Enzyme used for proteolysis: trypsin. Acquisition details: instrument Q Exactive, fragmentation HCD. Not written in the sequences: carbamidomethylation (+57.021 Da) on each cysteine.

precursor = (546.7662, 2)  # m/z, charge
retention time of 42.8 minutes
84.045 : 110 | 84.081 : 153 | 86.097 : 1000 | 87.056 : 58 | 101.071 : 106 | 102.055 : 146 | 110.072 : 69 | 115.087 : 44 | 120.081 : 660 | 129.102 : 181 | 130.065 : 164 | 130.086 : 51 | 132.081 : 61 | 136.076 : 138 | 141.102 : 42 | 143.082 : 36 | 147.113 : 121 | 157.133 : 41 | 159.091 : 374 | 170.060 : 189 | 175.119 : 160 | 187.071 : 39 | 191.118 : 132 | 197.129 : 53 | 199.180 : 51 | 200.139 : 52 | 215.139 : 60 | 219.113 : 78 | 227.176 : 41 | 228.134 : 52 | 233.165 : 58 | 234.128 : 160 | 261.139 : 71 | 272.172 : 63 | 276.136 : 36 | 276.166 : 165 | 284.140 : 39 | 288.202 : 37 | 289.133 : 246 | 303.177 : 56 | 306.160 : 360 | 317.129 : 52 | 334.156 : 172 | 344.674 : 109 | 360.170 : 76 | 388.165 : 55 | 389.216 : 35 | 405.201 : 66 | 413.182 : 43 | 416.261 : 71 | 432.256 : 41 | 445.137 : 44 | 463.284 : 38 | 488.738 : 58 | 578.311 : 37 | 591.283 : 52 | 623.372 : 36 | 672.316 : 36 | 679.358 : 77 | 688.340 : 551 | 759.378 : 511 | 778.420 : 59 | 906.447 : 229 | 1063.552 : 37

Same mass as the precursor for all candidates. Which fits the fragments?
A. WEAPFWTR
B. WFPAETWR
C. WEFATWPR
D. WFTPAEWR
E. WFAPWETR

WFAPWETR, labeled E. Counting the matched b and y ions gives 3 for A, 5 for B, 3 for C, 4 for D and 8 for E.

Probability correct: 0.99
Peak labels: 175.119 is y1 | 276.166 is y2 | 591.283 is y4 | 688.340 is y5 | 344.674 is y5(2+) | 759.378 is y6 | 906.447 is y7 | 334.156 is b2 | 306.160 is a2 | 191.118 is internal FA-28 | 219.113 is internal FA | 284.140 is internal PW | 413.182 is internal PWE | 84.045 is immonium E-18 | 102.055 is immonium E | 120.081 is immonium F | 159.091 is immonium W